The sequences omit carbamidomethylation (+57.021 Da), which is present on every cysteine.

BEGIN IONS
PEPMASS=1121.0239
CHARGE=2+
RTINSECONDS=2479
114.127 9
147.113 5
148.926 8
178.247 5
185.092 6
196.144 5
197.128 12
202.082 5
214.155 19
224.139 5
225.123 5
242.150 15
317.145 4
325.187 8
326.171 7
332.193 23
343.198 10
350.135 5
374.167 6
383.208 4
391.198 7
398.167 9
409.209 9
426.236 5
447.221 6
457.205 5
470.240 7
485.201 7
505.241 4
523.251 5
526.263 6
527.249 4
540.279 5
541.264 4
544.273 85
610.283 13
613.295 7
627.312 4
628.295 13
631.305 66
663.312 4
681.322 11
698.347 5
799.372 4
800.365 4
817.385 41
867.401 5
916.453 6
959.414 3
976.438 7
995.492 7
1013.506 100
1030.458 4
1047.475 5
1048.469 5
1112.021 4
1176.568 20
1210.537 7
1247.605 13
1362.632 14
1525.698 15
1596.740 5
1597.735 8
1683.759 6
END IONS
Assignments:
  147.113 y(1)
  185.092 int SP
  197.128 int PV
  202.082 int NS
  214.155 a(2)
  224.139 b(2)-H2O
  225.123 b(2)-NH3
  242.150 b(2)
  317.145 int TTN
  325.187 b(3)-H2O
  326.171 b(3)-NH3
  332.193 y(3)
  343.198 b(3)
  350.135 int AYD
  374.167 int TNSA
  383.208 int PVW
  398.167 int PDGQ
  426.236 b(4)-H2O
  447.221 y(4)
  470.240 int PVWS
  526.263 y(5)-H2O
  527.249 y(5)-NH3
  540.279 b(5)-H2O
  541.264 b(5)-NH3
  544.273 y(5)
  613.295 y(6)-H2O
  627.312 b(6)-H2O
  628.295 b(6)-NH3
  631.305 y(6)
  698.347 b(7)-H2O
  799.372 y(7)-H2O
  800.365 y(7)-NH3
  817.385 y(7)
  916.453 y(8)
  976.438 b(9)-H2O
  995.492 y(9)-H2O
  1013.506 y(9)
  1047.475 b(10)-H2O
  1112.021 parent-H2O^2
  1176.568 y(10)
  1210.537 b(11)-H2O
  1247.605 y(11)
  1362.632 y(12)
  1525.698 y(13)
  1596.740 y(14)
  1597.735 y(14) M+1
  1683.759 y(15)
First choice: QLTTNSAYDAYPVWSPDGQK
Conf.: very high
Modified residues: none; Monoisotopic mass: 2240.0386 Da; Precursor error: -2.4 ppm; Explained intensity: 85%; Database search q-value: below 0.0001; Residues the ladder does not order: Q1-L2, T4-N5, G18-Q19

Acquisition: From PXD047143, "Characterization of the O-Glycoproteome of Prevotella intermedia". This sample is of Prevotella intermedia ATCC 25611 = DSM 20706 origin. Prevotella intermedia was fractionated into membrane, soluble, detergent-extracted inner membrane and outer membrane vesicle samples to characterise its O-glycoproteome. Some membrane and vesicle samples were partially deglycosylated with trifluoromethanesulfonic acid. Proteins were separated by SDS-PAGE into 12 gel segments, digested and analysed by LC-MS/MS. Experimental condition: strain: ATCC 25611. The protease used was trypsin. Which instrument? Orbitrap Fusion Lumos.